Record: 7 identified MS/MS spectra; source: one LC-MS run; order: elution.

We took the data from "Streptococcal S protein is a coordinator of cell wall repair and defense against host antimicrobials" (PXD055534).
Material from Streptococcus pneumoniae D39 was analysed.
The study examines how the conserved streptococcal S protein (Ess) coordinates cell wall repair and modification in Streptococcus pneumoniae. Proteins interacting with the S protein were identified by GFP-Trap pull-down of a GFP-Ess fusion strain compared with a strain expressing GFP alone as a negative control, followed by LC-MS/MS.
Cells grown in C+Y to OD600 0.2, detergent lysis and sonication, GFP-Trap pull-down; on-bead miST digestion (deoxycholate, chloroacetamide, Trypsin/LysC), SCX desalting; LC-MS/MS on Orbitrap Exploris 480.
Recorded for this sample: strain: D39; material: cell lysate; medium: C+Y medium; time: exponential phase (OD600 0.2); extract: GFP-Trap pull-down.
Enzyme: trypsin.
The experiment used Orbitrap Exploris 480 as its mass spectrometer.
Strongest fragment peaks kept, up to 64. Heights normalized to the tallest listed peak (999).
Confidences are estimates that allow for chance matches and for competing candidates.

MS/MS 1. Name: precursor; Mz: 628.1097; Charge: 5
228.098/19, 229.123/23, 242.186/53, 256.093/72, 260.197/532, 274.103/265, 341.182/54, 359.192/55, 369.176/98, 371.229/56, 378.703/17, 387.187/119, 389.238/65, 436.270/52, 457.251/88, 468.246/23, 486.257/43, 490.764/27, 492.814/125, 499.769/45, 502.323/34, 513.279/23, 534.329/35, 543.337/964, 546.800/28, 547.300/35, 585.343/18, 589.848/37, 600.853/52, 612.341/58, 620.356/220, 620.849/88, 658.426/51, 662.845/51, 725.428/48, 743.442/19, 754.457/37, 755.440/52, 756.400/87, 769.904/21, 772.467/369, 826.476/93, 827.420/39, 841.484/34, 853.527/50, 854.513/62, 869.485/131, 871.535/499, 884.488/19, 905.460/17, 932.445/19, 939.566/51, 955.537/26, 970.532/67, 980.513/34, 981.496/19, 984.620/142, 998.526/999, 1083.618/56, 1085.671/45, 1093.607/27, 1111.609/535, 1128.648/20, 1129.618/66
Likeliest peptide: EVISADYEKEYGVDTLTMHADAIKPGQR
Reliability: 0.90
Close rivals: -
Explained intensity: 5% | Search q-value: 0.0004 | Protein: Adenine phosphoribosyltransferase (apt, Q04JH1) | Order not fixed by the main ion series: E1-V2, S4-Y11, G12-V13, T15-L16, T17-M18, D21-I23, P25-R28
Ion assignments:
228.098/19 unassigned, 229.123/23 b2, 242.186/53 unassigned, 256.093/72 unassigned, 260.197/532 unassigned, 274.103/265 unassigned, 341.182/54 unassigned, 359.192/55 unassigned, 369.176/98 unassigned, 371.229/56 unassigned, 378.703/17 unassigned, 387.187/119 unassigned, 389.238/65 unassigned, 436.270/52 unassigned, 457.251/88 y4, 468.246/23 unassigned, 486.257/43 unassigned, 490.764/27 unassigned, 492.814/125 unassigned, 499.769/45 unassigned, 502.323/34 unassigned, 513.279/23 unassigned, 534.329/35 unassigned, 543.337/964 unassigned, 546.800/28 y10(2+), 547.300/35 y10(2+) 13C, 585.343/18 y5, 589.848/37 unassigned, 600.853/52 unassigned, 612.341/58 unassigned, 620.356/220 unassigned, 620.849/88 unassigned, 658.426/51 unassigned, 662.845/51 y12(2+), 725.428/48 unassigned, 743.442/19 unassigned, 754.457/37 unassigned, 755.440/52 unassigned, 756.400/87 unassigned, 769.904/21 y14(2+), 772.467/369 unassigned, 826.476/93 unassigned, 827.420/39 y15(2+), 841.484/34 unassigned, 853.527/50 unassigned, 854.513/62 unassigned, 869.485/131 unassigned, 871.535/499 unassigned, 884.488/19 y8, 905.460/17 y17(2+), 932.445/19 y25(3+), 939.566/51 unassigned, 955.537/26 y9, 970.532/67 unassigned, 980.513/34 unassigned, 981.496/19 unassigned, 984.620/142 unassigned, 998.526/999 unassigned, 1083.618/56 unassigned, 1085.671/45 unassigned, 1093.607/27 unassigned, 1111.609/535 unassigned, 1128.648/20 unassigned, 1129.618/66 unassigned

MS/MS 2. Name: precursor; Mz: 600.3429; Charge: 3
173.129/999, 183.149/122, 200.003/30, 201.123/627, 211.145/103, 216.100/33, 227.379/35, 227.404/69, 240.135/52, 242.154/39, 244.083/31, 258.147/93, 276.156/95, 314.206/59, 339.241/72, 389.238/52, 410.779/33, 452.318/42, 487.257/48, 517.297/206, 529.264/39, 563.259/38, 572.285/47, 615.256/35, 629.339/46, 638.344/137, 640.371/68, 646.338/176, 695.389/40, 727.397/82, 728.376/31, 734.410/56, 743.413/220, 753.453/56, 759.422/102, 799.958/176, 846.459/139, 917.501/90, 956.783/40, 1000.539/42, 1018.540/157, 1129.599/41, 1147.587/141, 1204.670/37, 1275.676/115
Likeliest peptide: TVLPLKETASLEGAIEK
Reliability: 0.99
Close rivals: -
Explained intensity: 82% | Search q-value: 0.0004 | Protein: Preprotein translocase, YajC subunit (yajC-2, A0A0H2ZP20) | Order not fixed by the main ion series: T1-V2, P4-L5, G13-A14, E16-K17
Ion assignments:
173.129/999 a2, 183.149/122 int LP-CO, 200.003/30 unassigned, 201.123/627 b2, 211.145/103 int LP, 216.100/33 unassigned, 227.379/35 unassigned, 227.404/69 unassigned, 240.135/52 unassigned, 242.154/39 unassigned, 244.083/31 unassigned, 258.147/93 y2-H2O, 276.156/95 y2, 314.206/59 b3, 339.241/72 int PLK, 389.238/52 y3, 410.779/33 unassigned, 452.318/42 unassigned, 487.257/48 unassigned, 517.297/206 y5, 529.264/39 unassigned, 563.259/38 unassigned, 572.285/47 unassigned, 615.256/35 unassigned, 629.339/46 y12-H2O(2+), 638.344/137 y12(2+), 640.371/68 int PLKETA, 646.338/176 y6, 695.389/40 unassigned, 727.397/82 unassigned, 728.376/31 unassigned, 734.410/56 y14-H2O(2+), 743.413/220 y14(2+), 753.453/56 unassigned, 759.422/102 y7, 799.958/176 y15(2+), 846.459/139 y8, 917.501/90 y9, 956.783/40 unassigned, 1000.539/42 y10-H2O, 1018.540/157 y10, 1129.599/41 unassigned, 1147.587/141 y11, 1204.670/37 unassigned, 1275.676/115 y12

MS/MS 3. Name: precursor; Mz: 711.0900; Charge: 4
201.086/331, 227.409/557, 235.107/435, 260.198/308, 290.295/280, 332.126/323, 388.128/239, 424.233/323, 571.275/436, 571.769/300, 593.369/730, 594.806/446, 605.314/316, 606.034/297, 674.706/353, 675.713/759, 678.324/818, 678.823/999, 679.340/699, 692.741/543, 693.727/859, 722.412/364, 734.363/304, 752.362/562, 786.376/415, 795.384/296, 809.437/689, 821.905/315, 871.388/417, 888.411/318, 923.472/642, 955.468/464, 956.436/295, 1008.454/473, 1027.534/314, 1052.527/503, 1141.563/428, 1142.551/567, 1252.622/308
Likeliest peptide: KGHTPYVGDWVDFSAEENSEGYILK
Reliability: 0.90
Close rivals: -
Explained intensity: 47% | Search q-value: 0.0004 | Protein: Small ribosomal subunit biogenesis GTPase RsgA (rsgA, P67684) | Order not fixed by the main ion series: K1-T4, P5-D9, V11-D12, F13-S14, A15-E16, G21-I23, L24-K25
Ion assignments:
201.086/331 unassigned, 227.409/557 unassigned, 235.107/435 unassigned, 260.198/308 y2, 290.295/280 unassigned, 332.126/323 unassigned, 388.128/239 unassigned, 424.233/323 b4, 571.275/436 b10(2+), 571.769/300 unassigned, 593.369/730 y5, 594.806/446 unassigned, 605.314/316 unassigned, 606.034/297 unassigned, 674.706/353 unassigned, 675.713/759 unassigned, 678.324/818 b12(2+), 678.823/999 b12(2+) 13C, 679.340/699 unassigned, 692.741/543 unassigned, 693.727/859 unassigned, 722.412/364 y6, 734.363/304 unassigned, 752.362/562 unassigned, 786.376/415 b14-H2O(2+), 795.384/296 b14(2+), 809.437/689 y7, 821.905/315 b15-H2O(2+), 871.388/417 unassigned, 888.411/318 unassigned, 923.472/642 y8, 955.468/464 b9, 956.436/295 unassigned, 1008.454/473 b18-NH3(2+), 1027.534/314 unassigned, 1052.527/503 y9, 1141.563/428 b10, 1142.551/567 unassigned, 1252.622/308 y11

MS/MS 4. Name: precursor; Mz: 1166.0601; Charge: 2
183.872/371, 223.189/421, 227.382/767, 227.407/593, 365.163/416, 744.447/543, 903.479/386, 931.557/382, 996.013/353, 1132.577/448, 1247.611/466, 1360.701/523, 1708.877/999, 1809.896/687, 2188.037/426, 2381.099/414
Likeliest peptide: TDAYATGSGFLDSDSVNGITAIR
Reliability: 0.90
Close rivals: -
Explained intensity: 45% | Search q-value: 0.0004 | Protein: Transcriptional regulator, LysR family protein (SPD_0818, A0A0H2ZM26) | Order not fixed by the main ion series: T1-A5, G7-F10, S13-V16, N17-R23
Ion assignments:
183.872/371 unassigned, 223.189/421 unassigned, 227.382/767 unassigned, 227.407/593 unassigned, 365.163/416 unassigned, 744.447/543 y7, 903.479/386 unassigned, 931.557/382 unassigned, 996.013/353 unassigned, 1132.577/448 y11, 1247.611/466 y12, 1360.701/523 y13, 1708.877/999 y17, 1809.896/687 y18, 2188.037/426 unassigned, 2381.099/414 unassigned

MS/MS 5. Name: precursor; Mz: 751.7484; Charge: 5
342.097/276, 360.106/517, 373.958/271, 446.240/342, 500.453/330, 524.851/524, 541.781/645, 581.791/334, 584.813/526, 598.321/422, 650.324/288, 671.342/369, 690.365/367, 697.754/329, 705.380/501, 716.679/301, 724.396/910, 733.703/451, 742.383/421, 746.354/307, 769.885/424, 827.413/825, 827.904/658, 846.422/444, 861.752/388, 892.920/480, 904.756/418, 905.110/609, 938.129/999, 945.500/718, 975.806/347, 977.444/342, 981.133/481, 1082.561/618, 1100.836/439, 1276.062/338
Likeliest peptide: VLDEDDQEVELRDLDEGMDEDVIHVDDLEKAR
Reliability: 0.90
Close rivals: -
Explained intensity: 40% | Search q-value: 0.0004 | Protein: DNA-directed RNA polymerase subunit beta (rpoB, Q04IK6) | Order not fixed by the main ion series: V1-V9, L11-D15, E16-M18, D21-V22, D26-R32
Ion assignments:
342.097/276 unassigned, 360.106/517 int DED, 373.958/271 unassigned, 446.240/342 unassigned, 500.453/330 unassigned, 524.851/524 unassigned, 541.781/645 y9(2+), 581.791/334 unassigned, 584.813/526 unassigned, 598.321/422 y10(2+), 650.324/288 unassigned, 671.342/369 unassigned, 690.365/367 unassigned, 697.754/329 unassigned, 705.380/501 y12(2+), 716.679/301 unassigned, 724.396/910 unassigned, 733.703/451 unassigned, 742.383/421 unassigned, 746.354/307 unassigned, 769.885/424 y13(2+), 827.413/825 y14(2+), 827.904/658 unassigned, 846.422/444 y7, 861.752/388 y22(3+), 892.920/480 b15(2+), 904.756/418 y23(3+), 905.110/609 unassigned, 938.129/999 unassigned, 945.500/718 y8, 975.806/347 unassigned, 977.444/342 b17-NH3(2+), 981.133/481 unassigned, 1082.561/618 y9, 1100.836/439 unassigned, 1276.062/338 unassigned

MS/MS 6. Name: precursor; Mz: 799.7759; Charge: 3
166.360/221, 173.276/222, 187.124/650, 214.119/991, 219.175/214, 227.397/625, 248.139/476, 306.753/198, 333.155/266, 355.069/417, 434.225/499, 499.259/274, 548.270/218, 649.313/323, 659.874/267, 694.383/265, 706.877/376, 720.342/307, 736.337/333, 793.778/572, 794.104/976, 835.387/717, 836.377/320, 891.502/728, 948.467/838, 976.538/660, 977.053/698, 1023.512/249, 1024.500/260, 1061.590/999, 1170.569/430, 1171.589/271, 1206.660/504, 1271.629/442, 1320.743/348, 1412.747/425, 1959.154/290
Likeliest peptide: QFGLAVPRPASVIILDATNGETK
Reliability: 0.90
Close rivals: -
Explained intensity: 51% | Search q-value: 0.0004 | Protein: Cell shape-determining protein (SPD_1380, A0A0H2ZR55) | Order not fixed by the main ion series: Q1-F2, A5-V6, P7-I14, G20-K23
Ion assignments:
166.360/221 unassigned, 173.276/222 unassigned, 187.124/650 unassigned, 214.119/991 unassigned, 219.175/214 unassigned, 227.397/625 unassigned, 248.139/476 a2, 306.753/198 unassigned, 333.155/266 b3, 355.069/417 unassigned, 434.225/499 y4, 499.259/274 b5-H2O, 548.270/218 y5, 649.313/323 y6, 659.874/267 b13-H2O(2+), 694.383/265 unassigned, 706.877/376 unassigned, 720.342/307 y7, 736.337/333 unassigned, 793.778/572 precursor-H2O(3+), 794.104/976 precursor-NH3(3+), 835.387/717 y8, 836.377/320 unassigned, 891.502/728 y17(2+), 948.467/838 y9, 976.538/660 y19(2+), 977.053/698 unassigned, 1023.512/249 unassigned, 1024.500/260 unassigned, 1061.590/999 y21(2+), 1170.569/430 unassigned, 1171.589/271 unassigned, 1206.660/504 b12-NH3, 1271.629/442 unassigned, 1320.743/348 unassigned, 1412.747/425 unassigned, 1959.154/290 unassigned

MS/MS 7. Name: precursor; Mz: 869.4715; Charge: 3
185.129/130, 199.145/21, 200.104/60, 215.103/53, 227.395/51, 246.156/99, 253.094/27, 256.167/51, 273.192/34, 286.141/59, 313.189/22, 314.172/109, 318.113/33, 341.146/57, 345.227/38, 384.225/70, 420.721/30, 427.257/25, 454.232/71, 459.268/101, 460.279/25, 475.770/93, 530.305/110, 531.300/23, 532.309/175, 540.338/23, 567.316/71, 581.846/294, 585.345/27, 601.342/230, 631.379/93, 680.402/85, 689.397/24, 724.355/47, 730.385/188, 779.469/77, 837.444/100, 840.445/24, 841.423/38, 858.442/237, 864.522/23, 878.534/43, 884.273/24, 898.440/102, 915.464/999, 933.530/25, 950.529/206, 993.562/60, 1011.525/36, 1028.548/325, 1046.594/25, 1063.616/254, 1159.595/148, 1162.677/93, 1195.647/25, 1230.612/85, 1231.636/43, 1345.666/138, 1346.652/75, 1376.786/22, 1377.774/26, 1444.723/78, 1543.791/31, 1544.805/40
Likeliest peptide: ALAQPNEILLVVDAMIGQEAANVAR
Reliability: 0.99
Close rivals: -
Explained intensity: 78% | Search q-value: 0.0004 | Protein: Signal recognition particle protein (ffh, A0A0H2ZM11) | Order not fixed by the main ion series: A1-L2, P5-E7, A24-R25
Ion assignments:
185.129/130 b2, 199.145/21 int VV, 200.104/60 int AQ, 215.103/53 int VD, 227.395/51 unassigned, 246.156/99 y2, 253.094/27 unassigned, 256.167/51 b3, 273.192/34 unassigned, 286.141/59 int VDA, 313.189/22 int LAQ, 314.172/109 int VVD, 318.113/33 int DAM, 341.146/57 int PNE, 345.227/38 y3, 384.225/70 b4, 420.721/30 y8-H2O(2+), 427.257/25 int LVVD, 454.232/71 int PNEI, 459.268/101 y4, 460.279/25 unassigned, 475.770/93 unassigned, 530.305/110 y5, 531.300/23 unassigned, 532.309/175 unassigned, 540.338/23 unassigned, 567.316/71 int PNEIL, 581.846/294 unassigned, 585.345/27 unassigned, 601.342/230 y6, 631.379/93 unassigned, 680.402/85 int PNEILL, 689.397/24 unassigned, 724.355/47 b7, 730.385/188 y7, 779.469/77 unassigned, 837.444/100 b8, 840.445/24 unassigned, 841.423/38 y8-NH3, 858.442/237 y8, 864.522/23 unassigned, 878.534/43 unassigned, 884.273/24 unassigned, 898.440/102 y9-NH3, 915.464/999 y9, 933.530/25 unassigned, 950.529/206 b9, 993.562/60 unassigned, 1011.525/36 y10-NH3, 1028.548/325 y10, 1046.594/25 b10-NH3, 1063.616/254 b10, 1159.595/148 y11, 1162.677/93 b11, 1195.647/25 unassigned, 1230.612/85 y12, 1231.636/43 unassigned, 1345.666/138 y13, 1346.652/75 unassigned, 1376.786/22 b13, 1377.774/26 unassigned, 1444.723/78 y14, 1543.791/31 y15, 1544.805/40 y15 13C